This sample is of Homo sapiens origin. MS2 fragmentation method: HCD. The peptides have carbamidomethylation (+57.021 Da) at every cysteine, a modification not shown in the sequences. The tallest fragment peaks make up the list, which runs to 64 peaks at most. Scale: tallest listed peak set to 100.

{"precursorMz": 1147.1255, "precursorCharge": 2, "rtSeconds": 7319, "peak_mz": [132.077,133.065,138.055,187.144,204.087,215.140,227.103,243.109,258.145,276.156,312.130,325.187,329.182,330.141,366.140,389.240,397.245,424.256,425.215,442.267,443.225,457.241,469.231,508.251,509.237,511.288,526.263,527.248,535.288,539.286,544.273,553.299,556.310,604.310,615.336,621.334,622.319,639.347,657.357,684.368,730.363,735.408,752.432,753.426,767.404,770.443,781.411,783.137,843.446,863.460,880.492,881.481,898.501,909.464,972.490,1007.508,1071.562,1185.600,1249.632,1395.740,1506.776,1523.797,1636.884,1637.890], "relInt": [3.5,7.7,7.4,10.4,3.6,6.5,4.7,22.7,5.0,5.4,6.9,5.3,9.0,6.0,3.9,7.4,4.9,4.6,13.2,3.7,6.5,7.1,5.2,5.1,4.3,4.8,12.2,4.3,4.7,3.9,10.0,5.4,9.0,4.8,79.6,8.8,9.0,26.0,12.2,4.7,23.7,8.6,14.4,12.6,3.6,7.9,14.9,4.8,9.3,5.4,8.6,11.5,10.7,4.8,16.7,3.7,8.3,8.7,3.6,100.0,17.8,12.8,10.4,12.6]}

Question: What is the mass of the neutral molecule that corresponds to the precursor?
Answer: Neutral mass = 2 × (m/z − 1.00728) = 2292.236 Da.

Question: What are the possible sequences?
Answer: TINQSLLQPLNVEIDPEIQ[Deamidated]K, very high, 99%

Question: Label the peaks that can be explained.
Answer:
276.156  y2 +Q[Deamidated]K
389.240  y3 +I
615.336  y5 +PE
730.363  y6 +D
843.446  y7 +I
972.490  y8 +E
1071.562  y9 +V
1185.600  y10 +N
1395.740  y12 +PL
1523.797  y13 +Q
1636.884  y14 +L
215.140  b2 +TI
329.182  b3 +N
457.241  b4 +Q
544.273  b5 +S
657.357  b6 +L
770.443  b7 +L
898.501  b8 +Q
258.145  y2-H2O
1506.776  y13-NH3
526.263  b5-H2O
527.248  b5-NH3
639.347  b6-H2O
752.432  b7-H2O
880.492  b8-H2O
881.481  b8-NH3
187.144  a2
227.103  int(PE)
243.109  int(NQ)
312.130  int(NQS-H2O)
325.187  int(PLN)
330.141  int(NQS)
424.256  int(PLNV)
442.267  int(QSLL)
443.225  int(INQS)
469.231  int(PEIQ[Deamidated])
553.299  int(PLNVE)
1637.890  y14 M+1

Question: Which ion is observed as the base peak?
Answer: The ion y12 accounts for m/z 1395.740: the last 12 residues (PLNVEIDPEIQK), charge 1+.